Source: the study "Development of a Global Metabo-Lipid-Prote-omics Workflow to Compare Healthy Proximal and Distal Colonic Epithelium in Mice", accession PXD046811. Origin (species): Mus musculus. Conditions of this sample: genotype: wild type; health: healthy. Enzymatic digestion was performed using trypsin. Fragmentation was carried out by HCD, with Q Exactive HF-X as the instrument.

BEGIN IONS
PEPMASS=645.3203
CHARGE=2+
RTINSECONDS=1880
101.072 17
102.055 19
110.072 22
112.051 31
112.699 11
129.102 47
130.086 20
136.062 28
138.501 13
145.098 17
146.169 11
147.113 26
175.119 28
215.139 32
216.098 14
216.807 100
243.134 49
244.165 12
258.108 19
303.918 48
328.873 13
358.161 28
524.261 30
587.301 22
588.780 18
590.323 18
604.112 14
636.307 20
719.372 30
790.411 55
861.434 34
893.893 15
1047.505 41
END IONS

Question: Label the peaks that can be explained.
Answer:
| m/z | ion |
|---|---|
| 102.055 | imm E |
| 175.119 | y(1) |
| 215.139 | a(2) |
| 243.134 | b(2) |
| 258.108 | DAA internal |
| 358.161 | b(3) |
| 524.261 | y(10)(2+) |
| 588.780 | y(11)(2+) |
| 590.323 | y(5) |
| 636.307 | precursor-H2O(2+) |
| 719.372 | y(6) |
| 790.411 | y(7) |
| 861.434 | y(8) |
| 1047.505 | y(10) |

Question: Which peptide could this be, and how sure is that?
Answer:
#1 LEDAAAEASKER (99%)

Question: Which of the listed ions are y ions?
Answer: y1, y5, y6, y7, y8, y10 and y11.

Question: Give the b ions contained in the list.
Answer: b2 and b3.